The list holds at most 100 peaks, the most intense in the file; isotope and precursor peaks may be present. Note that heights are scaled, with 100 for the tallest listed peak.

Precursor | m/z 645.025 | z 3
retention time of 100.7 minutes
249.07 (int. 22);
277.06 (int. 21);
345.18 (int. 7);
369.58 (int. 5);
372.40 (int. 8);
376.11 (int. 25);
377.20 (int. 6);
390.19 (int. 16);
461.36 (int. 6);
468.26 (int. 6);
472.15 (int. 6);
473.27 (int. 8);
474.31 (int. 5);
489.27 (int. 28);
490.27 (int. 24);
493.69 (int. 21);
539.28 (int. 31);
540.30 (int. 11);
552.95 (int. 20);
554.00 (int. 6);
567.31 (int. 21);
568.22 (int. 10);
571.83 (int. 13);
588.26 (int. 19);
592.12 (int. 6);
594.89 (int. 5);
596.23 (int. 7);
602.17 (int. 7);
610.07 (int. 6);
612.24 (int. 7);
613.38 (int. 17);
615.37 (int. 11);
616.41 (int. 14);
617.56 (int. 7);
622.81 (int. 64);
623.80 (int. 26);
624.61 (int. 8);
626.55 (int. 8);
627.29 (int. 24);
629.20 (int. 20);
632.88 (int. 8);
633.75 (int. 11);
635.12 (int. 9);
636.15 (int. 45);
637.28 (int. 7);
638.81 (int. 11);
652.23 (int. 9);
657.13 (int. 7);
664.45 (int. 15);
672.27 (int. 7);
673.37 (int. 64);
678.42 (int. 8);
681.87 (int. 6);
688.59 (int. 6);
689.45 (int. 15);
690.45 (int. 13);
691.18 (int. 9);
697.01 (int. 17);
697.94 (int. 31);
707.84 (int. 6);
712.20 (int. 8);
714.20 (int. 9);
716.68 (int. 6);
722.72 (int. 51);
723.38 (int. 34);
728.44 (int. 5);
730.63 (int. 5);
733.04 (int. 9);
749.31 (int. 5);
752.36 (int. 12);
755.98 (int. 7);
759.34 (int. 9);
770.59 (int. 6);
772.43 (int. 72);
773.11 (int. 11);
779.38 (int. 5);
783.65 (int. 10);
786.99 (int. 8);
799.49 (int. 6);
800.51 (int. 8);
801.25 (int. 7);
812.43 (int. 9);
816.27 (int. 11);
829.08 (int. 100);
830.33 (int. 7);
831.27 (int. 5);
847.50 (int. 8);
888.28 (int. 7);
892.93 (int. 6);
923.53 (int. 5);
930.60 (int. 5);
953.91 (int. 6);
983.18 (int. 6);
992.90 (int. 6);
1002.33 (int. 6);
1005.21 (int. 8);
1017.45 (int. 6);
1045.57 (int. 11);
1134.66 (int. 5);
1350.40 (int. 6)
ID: YLIVVTDGHPLEGYK[+229.1629] (0.99)
Chemical formula: C88[13C]4H142N19[15N]O25
Share of listed intensity explained: 44%
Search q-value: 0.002
Source protein: Collagen alpha-1(VI) chain (COL6A1, P12109)
Position in protein: 152-166
Organism: Homo sapiens
Residues the ladder does not order: Y1-L2, D7-H9, P10-G13
Explained peaks: y1 +K[+229.1629] at 376.11 | y2 +Y at 539.28 | y6 2+ at 468.26 | y9 2+ +DGH at 622.81 | y10 2+ +T at 673.37 | y11 2+ +V at 722.72 | y12 2+ +V at 772.43 | y13 2+ +I at 829.08 | y13 3+ at 552.95 | b2 +YL at 277.06 | b3 +I at 390.19 | b4 +V at 489.27 | b5 +V at 588.26 | b6 +T at 689.45 | b13 2+ at 697.94 | b14 2+ +Y at 779.38 | y10-H2O 2+ at 664.45 | a2 at 249.07 | y1 isotope at 377.20 | y2 isotope at 540.30

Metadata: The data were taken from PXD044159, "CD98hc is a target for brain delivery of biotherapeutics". Material from Homo sapiens was analysed. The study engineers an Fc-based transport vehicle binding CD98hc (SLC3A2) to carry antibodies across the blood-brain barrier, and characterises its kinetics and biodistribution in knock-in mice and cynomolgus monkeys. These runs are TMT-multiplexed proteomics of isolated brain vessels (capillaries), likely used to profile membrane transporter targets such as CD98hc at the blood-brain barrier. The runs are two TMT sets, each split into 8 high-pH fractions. Protease for the digest: trypsin. The fragmentation method was CID, and the measurements were made on Orbitrap Fusion. Low-resolution MS/MS; allow 0.5 m/z on fragment masses.